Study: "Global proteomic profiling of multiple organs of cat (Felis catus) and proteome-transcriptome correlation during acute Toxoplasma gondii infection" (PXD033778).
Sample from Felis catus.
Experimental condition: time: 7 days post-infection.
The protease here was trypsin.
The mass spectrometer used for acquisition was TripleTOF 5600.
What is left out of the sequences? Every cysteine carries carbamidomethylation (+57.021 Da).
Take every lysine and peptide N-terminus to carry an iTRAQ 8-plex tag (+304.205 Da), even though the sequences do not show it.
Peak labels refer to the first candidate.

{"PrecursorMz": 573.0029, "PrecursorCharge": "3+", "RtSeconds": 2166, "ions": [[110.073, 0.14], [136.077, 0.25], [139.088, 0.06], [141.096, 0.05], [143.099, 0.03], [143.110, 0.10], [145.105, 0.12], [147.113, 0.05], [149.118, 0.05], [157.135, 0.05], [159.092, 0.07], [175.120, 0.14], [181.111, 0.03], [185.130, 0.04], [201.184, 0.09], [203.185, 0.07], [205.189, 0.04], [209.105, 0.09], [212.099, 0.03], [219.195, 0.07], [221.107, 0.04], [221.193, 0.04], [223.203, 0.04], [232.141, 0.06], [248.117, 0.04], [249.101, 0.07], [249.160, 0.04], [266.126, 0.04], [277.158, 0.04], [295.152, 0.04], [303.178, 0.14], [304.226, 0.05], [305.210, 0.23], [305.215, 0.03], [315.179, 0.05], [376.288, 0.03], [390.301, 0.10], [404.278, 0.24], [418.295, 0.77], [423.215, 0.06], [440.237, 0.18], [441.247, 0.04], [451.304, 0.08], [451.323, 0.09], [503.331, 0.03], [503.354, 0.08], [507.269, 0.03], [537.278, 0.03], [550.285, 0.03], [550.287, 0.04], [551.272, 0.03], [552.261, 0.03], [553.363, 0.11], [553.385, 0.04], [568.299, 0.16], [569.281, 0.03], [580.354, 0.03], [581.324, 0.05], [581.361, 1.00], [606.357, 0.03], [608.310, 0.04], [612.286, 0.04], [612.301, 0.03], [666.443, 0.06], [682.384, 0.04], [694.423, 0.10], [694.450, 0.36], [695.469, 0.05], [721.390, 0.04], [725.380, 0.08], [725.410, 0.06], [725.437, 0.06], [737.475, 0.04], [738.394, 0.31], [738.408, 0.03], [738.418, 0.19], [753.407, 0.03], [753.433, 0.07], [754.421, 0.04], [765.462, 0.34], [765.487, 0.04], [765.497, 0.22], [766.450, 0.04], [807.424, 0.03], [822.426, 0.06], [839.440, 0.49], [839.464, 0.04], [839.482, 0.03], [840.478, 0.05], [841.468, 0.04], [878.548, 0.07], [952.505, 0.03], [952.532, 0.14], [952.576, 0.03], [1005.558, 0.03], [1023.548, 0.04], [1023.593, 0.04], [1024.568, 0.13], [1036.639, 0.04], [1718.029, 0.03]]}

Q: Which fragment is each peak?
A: [(110.073, "H immonium"), (136.077, "Y immonium"), (157.135, "int(IA-CO)"), (175.120, "y1"), (185.130, "int(IA)"), (209.105, "int(HA)"), (232.141, "y2"), (249.160, "int(YI-CO)"), (266.126, "int(QH)"), (277.158, "int(YI)"), (303.178, "y3"), (305.215, "tag ion"), (390.301, "a1"), (418.295, "b1"), (423.215, "y4-NH3"), (440.237, "y4"), (551.272, "y5-NH3"), (553.363, "a2"), (568.299, "y5"), (581.361, "b2"), (666.443, "a3"), (694.450, "b3"), (738.394, "y7"), (765.487, "b4"), (822.426, "y8-NH3"), (839.440, "y8"), (878.548, "b5"), (952.532, "y9"), (1005.558, "y10-H2O"), (1036.639, "b7")]

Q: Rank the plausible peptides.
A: IYIALTGLQHAGR
Conf.: 99%

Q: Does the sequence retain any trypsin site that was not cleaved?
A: Zero missed sites.

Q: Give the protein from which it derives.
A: Acyl-CoA dehydrogenase family member 9 (ACAD9, A0ABI7WV24), residues 434 to 446.

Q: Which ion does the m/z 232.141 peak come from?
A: What appears at m/z 232.141 is y2, namely the last 2 residues (GR), charge 1+.

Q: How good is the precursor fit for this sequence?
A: Referenced to the computed m/z of 573.0069, the error is -7.0 ppm.